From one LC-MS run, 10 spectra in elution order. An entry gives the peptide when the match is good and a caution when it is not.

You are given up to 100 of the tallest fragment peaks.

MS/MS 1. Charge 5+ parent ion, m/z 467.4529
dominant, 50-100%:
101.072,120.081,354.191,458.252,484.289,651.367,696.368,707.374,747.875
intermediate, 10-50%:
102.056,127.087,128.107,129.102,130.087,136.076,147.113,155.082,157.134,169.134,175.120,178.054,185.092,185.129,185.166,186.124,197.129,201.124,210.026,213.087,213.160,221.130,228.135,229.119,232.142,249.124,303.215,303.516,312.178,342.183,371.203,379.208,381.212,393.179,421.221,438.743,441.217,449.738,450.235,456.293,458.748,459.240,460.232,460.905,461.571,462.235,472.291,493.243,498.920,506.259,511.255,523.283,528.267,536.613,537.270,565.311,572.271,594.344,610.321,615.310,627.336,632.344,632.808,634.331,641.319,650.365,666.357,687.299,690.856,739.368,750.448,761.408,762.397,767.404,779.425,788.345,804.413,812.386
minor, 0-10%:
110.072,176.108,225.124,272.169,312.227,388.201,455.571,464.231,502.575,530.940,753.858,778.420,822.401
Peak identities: -
Sequence: no confident match
Neutral mass: 2332.228 Da

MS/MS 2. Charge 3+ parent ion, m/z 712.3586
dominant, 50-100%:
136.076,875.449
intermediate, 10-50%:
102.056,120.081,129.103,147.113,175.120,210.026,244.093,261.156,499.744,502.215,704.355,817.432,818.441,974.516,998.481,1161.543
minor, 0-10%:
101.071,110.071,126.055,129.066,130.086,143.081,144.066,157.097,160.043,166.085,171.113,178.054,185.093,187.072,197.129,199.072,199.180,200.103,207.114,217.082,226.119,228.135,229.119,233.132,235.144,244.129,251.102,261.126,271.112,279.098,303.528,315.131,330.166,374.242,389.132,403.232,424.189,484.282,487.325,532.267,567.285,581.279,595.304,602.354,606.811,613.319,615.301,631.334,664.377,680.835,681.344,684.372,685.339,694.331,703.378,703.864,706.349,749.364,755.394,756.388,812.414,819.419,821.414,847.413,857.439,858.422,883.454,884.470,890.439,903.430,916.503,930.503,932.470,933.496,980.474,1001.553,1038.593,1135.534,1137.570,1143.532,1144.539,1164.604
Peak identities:
  147.113 y1
  261.156 y2
  374.242 y3
  487.325 y4
  602.354 y5
  875.449 y8
  974.516 y9
  1137.570 y10
  484.282 b4
  613.319 b5
  755.394 b7
  812.414 b8
  883.454 b9
  998.481 b10
  499.744 b10^2+
  1161.543 b11
  581.279 b11^2+
  129.103 y1-H2O
  130.086 y1-NH3
  244.129 y2-NH3
  857.439 y8-H2O
  858.422 y8-NH3
  595.304 b5-H2O
  980.474 b10-H2O
  1143.532 b11-H2O
  706.349 precursor-H2O^3+
  101.071 int AG-CO
  129.066 int AG
  143.081 int AA
  157.097 int VG
  187.072 int AD
  199.072 int DT-H2O
  200.103 int AAG
  217.082 int DT
  228.135 int IN
  229.119 int DL
  244.093 int GAD
  251.102 int DY-CO
  279.098 int DY
  315.131 int AGAD
  330.166 int TDL
  389.132 int GDTD
  102.056 immonium E
  136.076 immonium Y
  1144.539 b11-H2O M+1
Sequence: [Acetyl]-LKEAEAAGADYVGDTDLINK
Est. probability: 80%
Neutral mass: 2134.054 Da

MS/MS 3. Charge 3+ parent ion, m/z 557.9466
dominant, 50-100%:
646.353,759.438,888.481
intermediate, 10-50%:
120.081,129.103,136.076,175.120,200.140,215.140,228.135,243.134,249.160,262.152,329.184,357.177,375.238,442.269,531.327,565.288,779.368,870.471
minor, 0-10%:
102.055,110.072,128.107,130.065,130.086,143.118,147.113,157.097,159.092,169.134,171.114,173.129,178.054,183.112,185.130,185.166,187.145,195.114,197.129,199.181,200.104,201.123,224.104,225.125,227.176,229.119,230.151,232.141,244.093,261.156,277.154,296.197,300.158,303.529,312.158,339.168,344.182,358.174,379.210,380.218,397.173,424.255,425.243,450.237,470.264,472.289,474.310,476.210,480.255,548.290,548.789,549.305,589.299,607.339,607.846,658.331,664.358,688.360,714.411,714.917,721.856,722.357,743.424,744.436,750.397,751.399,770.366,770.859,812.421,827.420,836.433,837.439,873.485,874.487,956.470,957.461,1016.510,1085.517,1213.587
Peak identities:
  175.120 y1
  379.210 y3
  565.288 y4
  664.358 y5
  827.420 y6
  956.470 y7
  1085.517 y8
  1213.587 y9
  721.856 y12^2+
  779.368 y13^2+
  229.119 b2
  357.177 b4
  770.366 y13-H2O^2+
  770.859 y13-NH3^2+
  339.168 b4-H2O
  201.123 a2
  329.184 a4
  244.093 int DGA
  102.055 immonium E
  120.081 immonium F
  136.076 immonium Y
  159.092 immonium W
  722.357 y12^2+ M+1
Sequence: IDGATKEEYVWGFR picked at isotope +1
Est. probability: 99%
Modifications: none
Matched intensity: 25%
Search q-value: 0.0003
Neutral mass: 1670.818 Da (M+1 peak)

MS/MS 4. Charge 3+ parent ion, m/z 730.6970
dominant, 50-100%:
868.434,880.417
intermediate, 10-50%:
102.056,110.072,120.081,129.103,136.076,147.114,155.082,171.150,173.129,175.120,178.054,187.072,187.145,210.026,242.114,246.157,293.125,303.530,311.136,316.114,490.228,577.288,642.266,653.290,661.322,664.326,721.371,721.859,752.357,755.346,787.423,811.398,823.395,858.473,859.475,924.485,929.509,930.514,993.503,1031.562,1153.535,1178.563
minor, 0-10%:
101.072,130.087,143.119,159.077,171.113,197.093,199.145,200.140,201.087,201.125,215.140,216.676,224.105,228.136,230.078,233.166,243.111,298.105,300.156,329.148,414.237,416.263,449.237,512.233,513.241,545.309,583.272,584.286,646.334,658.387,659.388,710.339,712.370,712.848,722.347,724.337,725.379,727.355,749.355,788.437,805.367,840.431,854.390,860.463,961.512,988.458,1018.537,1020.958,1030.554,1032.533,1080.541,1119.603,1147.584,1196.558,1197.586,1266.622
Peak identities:
  175.120 y1
  246.157 y2
  490.228 y4
  653.290 y5
  752.357 y6
  823.395 y7
  880.417 y8
  993.503 y9
  1080.541 y10
  584.286 y11^2+
  661.322 y13^2+
  243.111 b2
  642.266 b5
  755.346 b6
  868.434 b7
  1196.558 b11
  1178.563 b11-H2O
  646.334 b12-H2O^2+
  727.355 a6
  224.105 int PGS-H2O
  228.136 int GAV
  242.114 int PGS
  298.105 int EDA-H2O
  316.114 int EDA
  329.148 int PGSS
  101.072 immonium Q
  102.056 immonium E
  110.072 immonium H
  120.081 immonium F
  136.076 immonium Y
Sequence: NQFHDIIPGSSIGAVYEDAR picked at isotope +1
Est. probability: 99%
Modifications: none
Matched intensity: 46%
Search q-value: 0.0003
Neutral mass: 2189.069 Da (M+1 peak)

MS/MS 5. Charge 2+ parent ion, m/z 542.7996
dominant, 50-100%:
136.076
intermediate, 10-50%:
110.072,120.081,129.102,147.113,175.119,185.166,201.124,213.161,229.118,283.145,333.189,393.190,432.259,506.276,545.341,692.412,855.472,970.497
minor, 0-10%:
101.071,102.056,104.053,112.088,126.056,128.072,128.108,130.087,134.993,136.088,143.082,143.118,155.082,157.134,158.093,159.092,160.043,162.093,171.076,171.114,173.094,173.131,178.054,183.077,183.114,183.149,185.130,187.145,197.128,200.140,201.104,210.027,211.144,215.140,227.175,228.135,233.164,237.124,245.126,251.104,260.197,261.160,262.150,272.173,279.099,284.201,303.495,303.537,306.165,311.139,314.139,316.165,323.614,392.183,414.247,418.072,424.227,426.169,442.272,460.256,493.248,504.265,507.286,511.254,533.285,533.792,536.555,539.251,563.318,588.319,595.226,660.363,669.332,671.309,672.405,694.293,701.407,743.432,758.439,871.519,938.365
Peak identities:
  175.119 y1
  333.189 y3
  432.259 y4
  545.341 y5
  692.412 y6
  855.472 y7
  970.497 y8
  229.118 b2
  392.183 b3
  539.251 b4
  158.093 y1-NH3
  316.165 y3-NH3
  414.247 y4-H2O
  201.124 a2
  511.254 a4
  533.285 precursor-H2O^2+
  185.166 int LV-CO
  213.161 int LV
  233.164 int FL-CO
  251.104 int DY-CO
  261.160 int FL
  279.099 int DY
  283.145 int YF-CO
  311.139 int YF
  424.227 int YFL
  426.169 int DYF
  112.088 immonium R-NH3
  120.081 immonium F
  136.076 immonium Y
Sequence: IDYFLVSAR picked at isotope +1
Est. probability: 98%
Modifications: none
Matched intensity: 58%
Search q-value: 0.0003
Neutral mass: 1083.585 Da (M+1 peak)

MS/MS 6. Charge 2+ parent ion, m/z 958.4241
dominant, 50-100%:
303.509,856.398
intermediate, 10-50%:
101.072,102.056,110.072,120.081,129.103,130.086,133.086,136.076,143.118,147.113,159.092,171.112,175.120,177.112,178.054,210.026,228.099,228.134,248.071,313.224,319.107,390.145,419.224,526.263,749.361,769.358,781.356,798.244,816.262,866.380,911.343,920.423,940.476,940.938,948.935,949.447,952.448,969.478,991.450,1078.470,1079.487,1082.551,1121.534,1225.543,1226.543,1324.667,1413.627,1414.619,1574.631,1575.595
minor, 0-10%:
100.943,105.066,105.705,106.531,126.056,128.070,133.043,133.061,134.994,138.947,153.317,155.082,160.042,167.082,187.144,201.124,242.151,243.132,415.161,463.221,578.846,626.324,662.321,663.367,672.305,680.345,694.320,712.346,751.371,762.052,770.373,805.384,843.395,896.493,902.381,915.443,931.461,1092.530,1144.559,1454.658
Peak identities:
  175.120 y1
  463.221 y4
  805.384 y7
  920.423 y8
  991.450 y9
  1078.470 y10
  1225.543 y11
  1413.627 y13
  171.112 b2
  228.134 b3
  902.381 y8-H2O
  143.118 a2
  120.081 immonium F
  133.043 immonium C(cam)
  1226.543 y11 M+1
  1414.619 y13 M+1
Sequence: VAGIC[Carbamidomethyl]GMFSADNDLSSNR picked at isotope +2
Est. probability: 90%
Modifications: carbamidomethylation on C5
Matched intensity: 18%
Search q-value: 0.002
Neutral mass: 1914.834 Da (M+2 peak)

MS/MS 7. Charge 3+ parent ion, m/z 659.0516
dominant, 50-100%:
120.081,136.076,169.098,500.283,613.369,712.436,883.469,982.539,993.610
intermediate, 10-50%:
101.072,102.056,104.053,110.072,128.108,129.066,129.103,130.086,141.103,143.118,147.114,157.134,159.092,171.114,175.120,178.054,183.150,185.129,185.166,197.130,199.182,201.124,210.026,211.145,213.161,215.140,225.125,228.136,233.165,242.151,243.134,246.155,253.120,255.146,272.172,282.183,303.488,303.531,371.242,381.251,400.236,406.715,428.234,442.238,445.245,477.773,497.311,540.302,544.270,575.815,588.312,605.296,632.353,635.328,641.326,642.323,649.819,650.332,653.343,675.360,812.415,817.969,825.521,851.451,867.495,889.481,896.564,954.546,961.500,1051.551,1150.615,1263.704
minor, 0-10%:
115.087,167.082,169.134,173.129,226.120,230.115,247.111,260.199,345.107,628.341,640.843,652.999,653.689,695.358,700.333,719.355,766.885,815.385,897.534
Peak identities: -
Sequence: not identified
Neutral mass: 1974.133 Da

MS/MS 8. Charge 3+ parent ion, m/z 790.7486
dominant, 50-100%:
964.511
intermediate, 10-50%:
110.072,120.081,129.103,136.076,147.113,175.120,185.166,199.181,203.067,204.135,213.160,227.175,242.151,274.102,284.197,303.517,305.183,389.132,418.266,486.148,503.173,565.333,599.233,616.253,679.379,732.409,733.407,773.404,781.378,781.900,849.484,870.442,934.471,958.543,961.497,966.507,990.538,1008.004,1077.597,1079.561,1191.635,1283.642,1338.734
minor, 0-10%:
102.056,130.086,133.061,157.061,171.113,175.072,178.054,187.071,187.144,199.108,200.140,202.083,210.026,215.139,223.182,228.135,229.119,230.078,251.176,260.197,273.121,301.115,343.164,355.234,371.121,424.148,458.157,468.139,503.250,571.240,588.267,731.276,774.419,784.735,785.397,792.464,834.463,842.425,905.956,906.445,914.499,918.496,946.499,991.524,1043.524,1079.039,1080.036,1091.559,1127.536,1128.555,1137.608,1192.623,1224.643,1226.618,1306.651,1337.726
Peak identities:
  175.120 y1
  1127.536 y10
  1226.618 y11
  1283.642 y12
  870.442 y17^2+
  905.956 y18^2+
  934.471 y19^2+
  1008.004 y20^2+
  1043.524 y21^2+
  1079.039 y22^2+
  213.160 b2
  284.197 b3
  355.234 b4
  185.166 a2
  784.735 precursor-NH3^3+
  242.151 int VAA
  102.056 immonium E
  120.081 immonium F
  136.076 immonium Y
Sequence: IVAAFGAGANTIGVYFDKAAEGAR picked at isotope +1
Est. probability: 99%
Modifications: none
Matched intensity: 23%
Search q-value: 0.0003
Neutral mass: 2369.224 Da (M+1 peak)

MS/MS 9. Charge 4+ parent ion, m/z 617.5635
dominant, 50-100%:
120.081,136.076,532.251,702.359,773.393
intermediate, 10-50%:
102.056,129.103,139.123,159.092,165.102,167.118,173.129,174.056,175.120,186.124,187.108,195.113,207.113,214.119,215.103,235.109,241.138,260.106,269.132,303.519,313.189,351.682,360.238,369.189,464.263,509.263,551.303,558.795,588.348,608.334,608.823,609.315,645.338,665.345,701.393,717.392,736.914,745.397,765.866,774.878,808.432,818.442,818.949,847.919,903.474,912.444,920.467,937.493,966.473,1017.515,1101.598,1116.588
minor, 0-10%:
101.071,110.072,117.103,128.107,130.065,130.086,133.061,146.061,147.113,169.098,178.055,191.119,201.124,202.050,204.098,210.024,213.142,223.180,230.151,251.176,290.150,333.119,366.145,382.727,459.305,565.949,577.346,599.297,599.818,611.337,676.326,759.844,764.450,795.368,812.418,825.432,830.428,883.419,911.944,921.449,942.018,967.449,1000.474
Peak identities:
  175.120 y1
  360.238 y3
  459.305 y4
  588.348 y5
  717.392 y6
  903.474 y7
  1017.515 y8
  509.263 y8^2+
  1116.588 y9
  558.795 y9^2+
  608.334 y10^2+
  665.345 y11^2+
  847.919 y13^2+
  911.944 y15^2+
  369.189 b3
  532.251 b4
  645.338 b5
  702.359 b6
  351.682 b6^2+
  773.393 b7
  920.467 b8
  676.326 b11^2+
  1000.474 y8-NH3
  599.818 y10-NH3^2+
  765.866 y12-NH3^2+
  745.397 a7
  186.124 int GK
  214.119 int NV
  313.189 int NVV
  333.119 int W[Dioxidation]N
  366.145 int FW[Dioxidation]
  102.056 immonium E
  120.081 immonium F
  136.076 immonium Y
  159.092 immonium W
  912.444 y15^2+ M+1
Sequence: RPDYIGAFW[Dioxidation]NVVNWEEVGKR
Est. probability: 90%
Modifications: dioxidation on W9
Matched intensity: 52%
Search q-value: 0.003
Neutral mass: 2466.225 Da

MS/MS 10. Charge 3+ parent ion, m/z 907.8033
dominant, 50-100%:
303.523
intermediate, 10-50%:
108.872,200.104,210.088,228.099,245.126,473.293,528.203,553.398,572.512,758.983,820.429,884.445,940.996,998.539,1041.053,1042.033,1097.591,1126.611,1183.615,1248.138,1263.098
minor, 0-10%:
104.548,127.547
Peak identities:
  1097.591 y9
  820.429 y15^2+
  884.445 y16^2+
  940.996 y17^2+
  1041.053 y19^2+
  228.099 b2
  528.203 b5
  1183.615 b11
  210.088 b2-H2O
  200.104 a2
Sequence: [Acetyl]-NAQDGISLIQTAEGALNETHSILQR
Est. probability: 40%
Neutral mass: 2720.388 Da

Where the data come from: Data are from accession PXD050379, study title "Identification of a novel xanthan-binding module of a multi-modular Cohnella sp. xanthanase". The sample was prepared from Cohnella sp. Experimental condition: strain: 56 VKM B-36720; genome: JAZDQE000000000; material: culture supernatant (secretome); extract: in-gel tryptic digest. For digestion, trypsin was used. How were the spectra acquired? On Q Exactive HF, using HCD.